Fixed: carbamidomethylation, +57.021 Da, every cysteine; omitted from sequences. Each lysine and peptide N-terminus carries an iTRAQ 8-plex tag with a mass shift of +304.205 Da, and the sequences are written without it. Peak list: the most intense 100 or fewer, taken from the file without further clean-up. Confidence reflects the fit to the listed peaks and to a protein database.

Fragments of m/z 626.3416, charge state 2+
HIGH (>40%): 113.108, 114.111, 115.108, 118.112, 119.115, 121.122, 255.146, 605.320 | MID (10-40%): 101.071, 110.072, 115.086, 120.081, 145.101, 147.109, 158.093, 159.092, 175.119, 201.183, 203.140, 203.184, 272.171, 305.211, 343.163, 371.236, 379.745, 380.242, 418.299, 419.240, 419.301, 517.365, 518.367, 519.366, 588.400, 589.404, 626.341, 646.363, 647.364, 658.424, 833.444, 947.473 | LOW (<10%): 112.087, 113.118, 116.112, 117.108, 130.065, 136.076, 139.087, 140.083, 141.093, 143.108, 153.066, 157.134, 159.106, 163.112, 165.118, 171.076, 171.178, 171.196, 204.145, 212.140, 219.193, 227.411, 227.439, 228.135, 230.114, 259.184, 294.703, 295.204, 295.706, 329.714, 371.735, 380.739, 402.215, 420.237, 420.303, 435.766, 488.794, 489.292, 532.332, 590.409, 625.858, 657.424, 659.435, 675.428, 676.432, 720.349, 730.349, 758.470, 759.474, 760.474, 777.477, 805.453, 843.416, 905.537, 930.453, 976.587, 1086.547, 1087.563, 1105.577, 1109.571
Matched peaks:
* 112.087 = R-NH3 immonium
* 113.108 = reporter
* 113.118 = reporter
* 114.111 = reporter
* 115.108 = reporter
* 116.112 = reporter
* 117.108 = reporter
* 118.112 = reporter
* 119.115 = reporter
* 121.122 = reporter
* 158.093 = y1-NH3
* 159.092 = W immonium
* 175.119 = y1
* 255.146 = y2-NH3
* 272.171 = y2
* 305.211 = tag ion
* 402.215 = y3-NH3
* 419.240 = y3
* 532.332 = b2
* 605.320 = y4
* 626.341 = p(2+)
* 647.364 = b3
* 720.349 = y5
* 805.453 = a4
* 833.444 = b4
Proposed peptides:
- NLDWFPR [0.90]
PTMs: only the fixed ones; Chemical formula: C52[13C]7H86N15[15N]O14; Calculated mass: 1250.6715 Da; Matched intensity: 54%; Bonds covered: 5 of 6; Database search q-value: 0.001; Precursor neutral mass: 1250.669 Da; Residues whose order the peaks leave open: N1-L2

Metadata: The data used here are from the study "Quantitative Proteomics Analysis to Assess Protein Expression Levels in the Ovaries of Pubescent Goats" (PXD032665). Organism: Capra hircus. Digestion of the proteins employed trypsin. Analysis was carried out on Q Exactive HF.